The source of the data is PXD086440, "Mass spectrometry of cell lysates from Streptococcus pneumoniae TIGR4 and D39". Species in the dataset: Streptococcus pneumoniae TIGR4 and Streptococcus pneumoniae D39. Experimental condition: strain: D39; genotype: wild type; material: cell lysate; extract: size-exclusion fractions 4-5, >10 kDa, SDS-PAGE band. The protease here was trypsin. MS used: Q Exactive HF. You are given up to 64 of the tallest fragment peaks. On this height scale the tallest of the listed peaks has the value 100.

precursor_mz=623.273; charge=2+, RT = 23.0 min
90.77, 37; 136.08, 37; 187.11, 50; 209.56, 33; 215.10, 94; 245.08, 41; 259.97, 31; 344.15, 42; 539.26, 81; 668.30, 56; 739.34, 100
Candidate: VDEYAESYNR
Probability: 99%
Elemental formula: C53H76N14O21; Bond coverage: 5 of 9; Neutral mass: 1244.531 Da; Order not shown by the fragments: V1-D2, S7-R10
Labelled peaks:
ion	m/z
immonium Y	136.08
a2	187.11
b2	215.10
b3	344.15
y4	539.26
y5	668.30
y6	739.34